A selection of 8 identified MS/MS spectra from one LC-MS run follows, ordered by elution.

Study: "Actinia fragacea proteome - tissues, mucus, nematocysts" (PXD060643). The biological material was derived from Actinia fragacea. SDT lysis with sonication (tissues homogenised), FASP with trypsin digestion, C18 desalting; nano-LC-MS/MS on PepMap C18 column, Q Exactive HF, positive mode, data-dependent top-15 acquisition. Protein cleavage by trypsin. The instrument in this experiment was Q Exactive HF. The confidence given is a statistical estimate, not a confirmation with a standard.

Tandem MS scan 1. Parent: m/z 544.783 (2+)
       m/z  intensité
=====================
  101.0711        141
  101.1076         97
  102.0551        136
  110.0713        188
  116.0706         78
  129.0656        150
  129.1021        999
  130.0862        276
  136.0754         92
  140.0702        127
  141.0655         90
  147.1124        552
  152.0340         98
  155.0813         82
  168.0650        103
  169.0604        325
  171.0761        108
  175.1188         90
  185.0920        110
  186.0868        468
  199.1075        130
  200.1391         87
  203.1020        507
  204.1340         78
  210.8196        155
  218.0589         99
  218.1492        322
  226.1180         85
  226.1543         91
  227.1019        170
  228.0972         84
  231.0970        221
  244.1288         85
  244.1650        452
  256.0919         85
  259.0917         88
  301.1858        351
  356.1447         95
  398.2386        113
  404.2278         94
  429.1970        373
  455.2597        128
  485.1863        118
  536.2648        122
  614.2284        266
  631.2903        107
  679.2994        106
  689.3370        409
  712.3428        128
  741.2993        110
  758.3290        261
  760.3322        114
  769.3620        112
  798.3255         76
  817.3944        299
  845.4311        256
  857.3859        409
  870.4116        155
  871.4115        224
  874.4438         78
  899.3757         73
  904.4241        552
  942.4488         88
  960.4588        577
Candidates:
1. KDGVDENIAK (high)
Bonds covered: 6 of 9
Order not shown by the fragments: G3-V4, D5-N7
Peak identities:
101.1076,a1
102.0551,imm(E)
129.1021,y1-18
130.0862,y1-17
147.1124,y1
200.1391,y2-18
218.1492,y2
226.1180,b2-18
227.1019,b2-17
244.1288,b2
536.2648,precursor-17(2+)
689.3370,y6
741.2993,b7-17
758.3290,b7
845.4311,y8
871.4115,b8
942.4488,b9
960.4588,y9

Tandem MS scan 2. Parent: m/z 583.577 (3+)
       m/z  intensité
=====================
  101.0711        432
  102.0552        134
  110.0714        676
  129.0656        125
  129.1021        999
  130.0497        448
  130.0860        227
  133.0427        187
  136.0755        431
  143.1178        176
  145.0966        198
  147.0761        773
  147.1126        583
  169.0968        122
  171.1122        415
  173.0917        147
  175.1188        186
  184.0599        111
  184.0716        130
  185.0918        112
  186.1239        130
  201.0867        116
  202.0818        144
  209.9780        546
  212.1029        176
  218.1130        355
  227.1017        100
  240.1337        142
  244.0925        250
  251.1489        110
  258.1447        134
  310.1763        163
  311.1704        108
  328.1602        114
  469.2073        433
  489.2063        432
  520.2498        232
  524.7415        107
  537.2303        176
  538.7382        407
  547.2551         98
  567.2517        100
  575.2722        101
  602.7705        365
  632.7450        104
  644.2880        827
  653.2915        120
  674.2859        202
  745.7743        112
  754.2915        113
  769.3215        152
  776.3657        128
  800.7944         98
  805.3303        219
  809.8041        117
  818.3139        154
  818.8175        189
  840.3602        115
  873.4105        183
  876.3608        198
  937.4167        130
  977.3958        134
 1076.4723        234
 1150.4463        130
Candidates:
1. IGANENNC(cam)AMHC(cam)TEK (high)
Bonds covered: 10 of 14
Order not shown by the fragments: N4-E5, N7-C8, C12-E14
Peak identities:
102.0552,imm(E)
110.0714,imm(H)
129.1021,y1-18
130.0860,y1-17
133.0427,imm(C(cam))
143.1178,a2
147.1126,y1
171.1122,b2
258.1447,y2-18
537.2303,y4
632.7450,y10(2+)
674.2859,y5
745.7743,y12-17(2+)
754.2915,y12(2+)
805.3303,y6
809.8041,y14-17(2+)
818.3139,y14(2+)
818.8175,y14(2+) 13C
876.3608,y7
1150.4463,y9

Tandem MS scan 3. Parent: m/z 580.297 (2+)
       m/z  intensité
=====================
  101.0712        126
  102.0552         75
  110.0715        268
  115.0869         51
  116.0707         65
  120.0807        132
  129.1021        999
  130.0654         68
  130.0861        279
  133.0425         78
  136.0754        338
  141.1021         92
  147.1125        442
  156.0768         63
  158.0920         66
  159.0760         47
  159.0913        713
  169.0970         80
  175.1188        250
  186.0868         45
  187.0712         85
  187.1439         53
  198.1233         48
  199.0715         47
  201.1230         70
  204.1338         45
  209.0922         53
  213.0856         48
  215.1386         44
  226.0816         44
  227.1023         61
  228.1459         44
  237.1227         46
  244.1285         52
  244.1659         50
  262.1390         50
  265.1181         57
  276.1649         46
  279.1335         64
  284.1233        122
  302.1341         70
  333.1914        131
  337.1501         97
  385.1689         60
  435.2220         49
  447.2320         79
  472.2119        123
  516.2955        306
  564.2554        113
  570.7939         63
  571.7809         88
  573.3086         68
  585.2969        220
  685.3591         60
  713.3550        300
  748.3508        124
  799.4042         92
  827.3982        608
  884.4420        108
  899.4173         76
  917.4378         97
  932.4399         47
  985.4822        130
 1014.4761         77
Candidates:
1. ARDELQNWK (high)
Bonds covered: 6 of 8
Order not shown by the fragments: A1-R2, D3-E4
Peak identities:
101.0712,imm(Q)
102.0552,imm(E)
129.1021,y1-18
130.0861,y1-17
147.1125,y1
159.0913,imm(W)
228.1459,b2
333.1914,y2
447.2320,y3
472.2119,b4
571.7809,precursor-17(2+)
585.2969,b5
685.3591,a6
713.3550,b6
799.4042,y6-18
827.3982,b7
932.4399,y7

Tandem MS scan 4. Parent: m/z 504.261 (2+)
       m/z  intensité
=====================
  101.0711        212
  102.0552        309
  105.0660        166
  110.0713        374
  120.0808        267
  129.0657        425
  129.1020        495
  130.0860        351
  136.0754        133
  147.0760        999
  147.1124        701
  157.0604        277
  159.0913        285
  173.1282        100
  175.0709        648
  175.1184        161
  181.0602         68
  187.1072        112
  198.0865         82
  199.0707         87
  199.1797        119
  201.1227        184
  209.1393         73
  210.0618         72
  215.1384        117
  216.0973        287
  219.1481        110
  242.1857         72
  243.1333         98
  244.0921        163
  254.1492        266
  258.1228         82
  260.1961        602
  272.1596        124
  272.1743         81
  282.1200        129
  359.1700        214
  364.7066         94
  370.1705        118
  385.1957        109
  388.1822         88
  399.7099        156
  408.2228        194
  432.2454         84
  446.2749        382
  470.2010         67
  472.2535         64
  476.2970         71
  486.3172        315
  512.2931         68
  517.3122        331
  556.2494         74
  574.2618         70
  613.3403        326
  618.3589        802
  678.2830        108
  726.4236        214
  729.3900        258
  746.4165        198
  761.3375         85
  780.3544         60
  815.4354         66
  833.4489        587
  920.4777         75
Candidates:
1. SSSQTAWLK (high)
Bonds covered: 8 of 8
Order not shown by the fragments: none
Peak identities:
101.0711,imm(Q)
129.1020,y1-18
130.0860,y1-17
147.0760,a2
147.1124,y1
157.0604,b2-18
159.0913,imm(W)
175.0709,b2
198.0865,int SQ-18
216.0973,int SQ
242.1857,y2-18
244.0921,b3-18
258.1228,int AW
260.1961,y2
359.1700,int TAW
364.7066,y6-18(2+)
388.1822,int SQTA
408.2228,y7-18(2+)
446.2749,y3
472.2535,int TAWL
517.3122,y4
618.3589,y5
729.3900,y6-17
746.4165,y6
815.4354,y7-18
833.4489,y7
920.4777,y8

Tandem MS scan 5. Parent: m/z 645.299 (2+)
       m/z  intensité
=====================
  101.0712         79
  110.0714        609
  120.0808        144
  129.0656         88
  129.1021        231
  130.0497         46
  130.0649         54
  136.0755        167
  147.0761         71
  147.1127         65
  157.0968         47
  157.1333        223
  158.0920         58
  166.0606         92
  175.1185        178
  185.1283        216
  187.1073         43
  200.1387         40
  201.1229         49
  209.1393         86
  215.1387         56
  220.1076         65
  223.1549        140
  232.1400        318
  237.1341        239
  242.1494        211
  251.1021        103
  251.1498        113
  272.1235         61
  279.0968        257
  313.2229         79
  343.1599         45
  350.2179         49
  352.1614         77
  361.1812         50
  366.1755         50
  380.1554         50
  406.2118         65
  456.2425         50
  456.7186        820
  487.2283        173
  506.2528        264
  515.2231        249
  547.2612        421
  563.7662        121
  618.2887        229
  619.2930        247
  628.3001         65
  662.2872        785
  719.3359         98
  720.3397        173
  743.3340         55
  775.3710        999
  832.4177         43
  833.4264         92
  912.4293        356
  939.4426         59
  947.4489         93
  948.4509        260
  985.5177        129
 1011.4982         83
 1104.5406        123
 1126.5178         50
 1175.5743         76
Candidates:
1. YDVHIDWEGR (high)
Bonds covered: 9 of 9
Order not shown by the fragments: none
Peak identities:
110.0714,imm(H)
136.0755,imm(Y)
158.0920,y1-17
175.1185,y1
209.1393,int VH-28
223.1549,int HI-28
232.1400,y2
237.1341,int VH
251.1021,a2
251.1498,int HI
279.0968,b2
350.2179,int VHI
352.1614,int DVH
361.1812,y3
366.1755,int HID
456.7186,y7(2+)
487.2283,a4
506.2528,y8(2+)
515.2231,b4
547.2612,y4
563.7662,y9(2+)
662.2872,y5
743.3340,b6
775.3710,y6
912.4293,y7
1011.4982,y8
1126.5178,y9

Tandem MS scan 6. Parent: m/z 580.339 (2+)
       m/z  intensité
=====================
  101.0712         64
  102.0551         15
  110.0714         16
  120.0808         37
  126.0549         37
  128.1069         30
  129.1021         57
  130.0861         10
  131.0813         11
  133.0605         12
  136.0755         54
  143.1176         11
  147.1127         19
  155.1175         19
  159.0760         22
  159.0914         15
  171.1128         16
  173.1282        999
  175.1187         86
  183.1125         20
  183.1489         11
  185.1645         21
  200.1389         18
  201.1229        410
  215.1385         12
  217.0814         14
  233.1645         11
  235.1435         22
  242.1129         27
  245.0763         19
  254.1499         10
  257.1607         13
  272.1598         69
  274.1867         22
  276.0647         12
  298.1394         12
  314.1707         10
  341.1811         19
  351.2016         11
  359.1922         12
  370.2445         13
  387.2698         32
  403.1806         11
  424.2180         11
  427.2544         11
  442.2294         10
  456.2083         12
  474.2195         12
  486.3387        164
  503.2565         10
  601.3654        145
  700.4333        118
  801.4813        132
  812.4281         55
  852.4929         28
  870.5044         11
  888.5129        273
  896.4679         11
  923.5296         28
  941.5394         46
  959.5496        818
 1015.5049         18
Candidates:
1. TVASTVDVLVR (high)
Bonds covered: 9 of 10
Order not shown by the fragments: T1-V2
Peak identities:
131.0813,int AS-28
143.1176,int VA-28
159.0760,int AS
171.1128,int VA
173.1282,a2
175.1187,y1
183.1125,b2-18
201.1229,b2
254.1499,b3-18
257.1607,y2-17
272.1598,b3
274.1867,y2
314.1707,int VDV
341.1811,b4-18
359.1922,b4
370.2445,y3-17
387.2698,y3
403.1806,int STVD
427.2544,int VDVL
442.2294,b5-18
486.3387,y4
601.3654,y5
700.4333,y6
801.4813,y7
870.5044,y8-18
888.5129,y8
941.5394,y9-18
959.5496,y9

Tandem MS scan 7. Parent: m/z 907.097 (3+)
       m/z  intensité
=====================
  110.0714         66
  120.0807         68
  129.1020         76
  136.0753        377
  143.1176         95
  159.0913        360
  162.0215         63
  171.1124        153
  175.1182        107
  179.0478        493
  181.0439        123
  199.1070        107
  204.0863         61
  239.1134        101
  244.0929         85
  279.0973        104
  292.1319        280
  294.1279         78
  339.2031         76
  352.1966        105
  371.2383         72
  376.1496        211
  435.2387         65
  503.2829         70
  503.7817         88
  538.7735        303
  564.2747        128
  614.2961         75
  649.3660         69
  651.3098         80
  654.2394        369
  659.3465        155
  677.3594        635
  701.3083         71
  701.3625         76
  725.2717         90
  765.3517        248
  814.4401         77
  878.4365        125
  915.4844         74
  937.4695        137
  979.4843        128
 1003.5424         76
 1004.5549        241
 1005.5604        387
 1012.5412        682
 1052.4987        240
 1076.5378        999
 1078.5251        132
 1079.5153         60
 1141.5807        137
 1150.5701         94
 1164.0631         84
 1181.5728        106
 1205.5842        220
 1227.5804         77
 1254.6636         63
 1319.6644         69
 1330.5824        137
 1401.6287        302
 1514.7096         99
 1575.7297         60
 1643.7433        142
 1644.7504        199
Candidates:
1. HTLPDLPYDYDALEPTINTDIM(ox)R (fairly high)
Bonds covered: 16 of 22
Order not shown by the fragments: H1-T2, P4-D5, P7-Y8, Y10-D11, T19-D20, I21-M22
Peak identities:
110.0714,imm(H)
136.0753,imm(Y)
171.1124,int PT-28
175.1182,y1
199.1070,int PT
239.1134,b2
279.0973,int YD
352.1966,b3
371.2383,y3-64
376.1496,int PYD
435.2387,y3
538.7735,y9(2+)
564.2747,b5
649.3660,a6
651.3098,y5
654.2394,int PYDYD
659.3465,b6-18
677.3594,b6
701.3083,int PDLPYD
725.2717,int PYDYDA
765.3517,y6
814.4401,y7-64
878.4365,y7
915.4844,y8-64
937.4695,b8
979.4843,y8
1012.5412,y9-64
1052.4987,b9
1076.5378,y9
1141.5807,y10-64
1205.5842,y10
1254.6636,y11-64
1330.5824,b11
1401.6287,b12
1514.7096,b13
1643.7433,b14
1644.7504,b14 13C

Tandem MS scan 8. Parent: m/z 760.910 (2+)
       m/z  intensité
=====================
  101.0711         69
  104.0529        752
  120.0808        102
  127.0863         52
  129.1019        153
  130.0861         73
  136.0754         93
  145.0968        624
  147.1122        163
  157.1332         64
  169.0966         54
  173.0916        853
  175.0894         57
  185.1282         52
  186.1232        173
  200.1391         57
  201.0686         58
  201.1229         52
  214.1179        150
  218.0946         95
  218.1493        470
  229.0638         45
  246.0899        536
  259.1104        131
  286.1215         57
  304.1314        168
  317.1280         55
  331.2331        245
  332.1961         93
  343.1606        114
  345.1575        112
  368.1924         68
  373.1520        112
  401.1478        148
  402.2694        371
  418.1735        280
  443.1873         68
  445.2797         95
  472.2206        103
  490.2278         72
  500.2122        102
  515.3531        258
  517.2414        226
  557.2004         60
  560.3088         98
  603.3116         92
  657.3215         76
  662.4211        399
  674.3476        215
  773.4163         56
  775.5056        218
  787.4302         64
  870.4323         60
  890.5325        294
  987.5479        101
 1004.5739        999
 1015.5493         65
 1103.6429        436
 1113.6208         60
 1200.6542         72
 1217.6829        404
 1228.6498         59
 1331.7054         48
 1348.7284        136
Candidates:
1. TAMNVNDIFLAIAK (high)
Bonds covered: 12 of 13
Order not shown by the fragments: T1-A2
Peak identities:
104.0529,imm(M)
120.0808,imm(F)
129.1019,y1-18
130.0861,y1-17
145.0968,a2
147.1122,y1
157.1332,int LA-28
173.0916,b2
185.1282,int LA
186.1232,int NV-28
200.1391,y2-18
201.1229,y2-17
214.1179,int NV
218.0946,int MN-28
218.1493,y2
246.0899,int MN
286.1215,b3-18
304.1314,b3
317.1280,int AMN
331.2331,y3
332.1961,int FLA
343.1606,int NDI
345.1575,int MNV
401.1478,b4-17
402.2694,y4
418.1735,b4
443.1873,int NVND
445.2797,int IFLA
490.2278,int NDIF
500.2122,b5-17
515.3531,y5
517.2414,b5
662.4211,y6
775.5056,y7
890.5325,y8
987.5479,y9-17
1004.5739,y9
1103.6429,y10
1200.6542,y11-17
1217.6829,y11
1331.7054,y12-17
1348.7284,y12